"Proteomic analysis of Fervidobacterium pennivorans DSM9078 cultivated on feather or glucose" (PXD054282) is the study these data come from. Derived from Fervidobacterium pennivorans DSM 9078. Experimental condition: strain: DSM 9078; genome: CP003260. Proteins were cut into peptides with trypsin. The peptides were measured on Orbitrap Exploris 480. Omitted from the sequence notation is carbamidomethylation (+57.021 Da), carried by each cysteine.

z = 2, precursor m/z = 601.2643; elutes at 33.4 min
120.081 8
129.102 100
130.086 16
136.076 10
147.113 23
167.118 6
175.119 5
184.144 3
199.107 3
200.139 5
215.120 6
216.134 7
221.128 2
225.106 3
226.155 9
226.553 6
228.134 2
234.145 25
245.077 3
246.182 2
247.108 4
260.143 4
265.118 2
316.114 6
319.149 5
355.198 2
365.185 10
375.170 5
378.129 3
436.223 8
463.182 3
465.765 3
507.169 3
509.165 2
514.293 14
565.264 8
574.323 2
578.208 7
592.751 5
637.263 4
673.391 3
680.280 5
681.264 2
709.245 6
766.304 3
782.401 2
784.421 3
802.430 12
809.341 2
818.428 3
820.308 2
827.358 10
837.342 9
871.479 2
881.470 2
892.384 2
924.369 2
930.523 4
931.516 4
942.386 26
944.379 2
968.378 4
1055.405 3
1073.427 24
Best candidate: KMDFDEAMSK
Confidence: 99%
Calculated monoisotopic mass: 1200.5155 Da
Cleavages seen: 8 of 9
Source protein: Phosphomannomutase (Ferpe_1295, H9UCY0)
Residues: 189-198
Organism: Fervidobacterium pennivorans
Order taken from the database: F4-D5
Identified fragments: 120.081 is immonium F, 129.102 is y1-H2O, 130.086 is y1-NH3, 147.113 is y1, 216.134 is y2-H2O, 234.145 is y2, 245.077 is DE internal, 260.143 is b2, 316.114 is DEA internal, 365.185 is y3, 375.170 is b3, 378.129 is DFD internal, 436.223 is y4, 463.182 is y8-NH3²⁺, 507.169 is DFDE internal, 509.165 is MDFD internal, 565.264 is y5, 592.751 is parent-NH3²⁺, 637.263 is b5, 766.304 is b6, 809.341 is y7-H2O, 820.308 is b7-NH3, 827.358 is y7, 837.342 is b7, 924.369 is y8-H2O, 942.386 is y8, 968.378 is b8, 1055.405 is b9, 1073.427 is y9